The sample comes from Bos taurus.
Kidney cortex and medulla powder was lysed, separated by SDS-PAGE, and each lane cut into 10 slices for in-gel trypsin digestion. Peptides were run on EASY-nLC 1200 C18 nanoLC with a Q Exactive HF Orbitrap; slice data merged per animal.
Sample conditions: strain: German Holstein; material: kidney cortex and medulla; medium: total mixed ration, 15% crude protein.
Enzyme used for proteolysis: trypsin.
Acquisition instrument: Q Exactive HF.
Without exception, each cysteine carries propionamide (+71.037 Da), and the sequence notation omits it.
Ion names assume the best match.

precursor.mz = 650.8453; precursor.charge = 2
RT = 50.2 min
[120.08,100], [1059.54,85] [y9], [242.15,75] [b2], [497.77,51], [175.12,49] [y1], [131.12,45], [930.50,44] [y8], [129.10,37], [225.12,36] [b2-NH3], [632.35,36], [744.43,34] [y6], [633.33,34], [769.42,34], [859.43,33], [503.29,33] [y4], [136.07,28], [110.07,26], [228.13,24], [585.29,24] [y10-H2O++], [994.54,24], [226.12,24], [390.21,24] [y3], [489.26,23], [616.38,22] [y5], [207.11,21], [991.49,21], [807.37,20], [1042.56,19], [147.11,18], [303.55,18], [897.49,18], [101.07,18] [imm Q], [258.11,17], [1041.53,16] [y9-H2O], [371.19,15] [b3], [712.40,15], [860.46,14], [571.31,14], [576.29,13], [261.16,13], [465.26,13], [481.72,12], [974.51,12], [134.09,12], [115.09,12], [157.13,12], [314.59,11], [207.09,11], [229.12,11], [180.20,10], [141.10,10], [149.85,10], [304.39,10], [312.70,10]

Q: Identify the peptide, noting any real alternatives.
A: LQEADQLLNTR (99%)

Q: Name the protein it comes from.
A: Golgin subfamily A member 5 (GOLGA5, A5D7A5), residues 309 to 319.

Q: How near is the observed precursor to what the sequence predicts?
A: From the calculated m/z, 650.8464, an error of -1.7 ppm follows.

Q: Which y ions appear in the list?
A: y1, y3, y4, y5, y6, y8 and y9.

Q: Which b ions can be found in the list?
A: b2 and b3.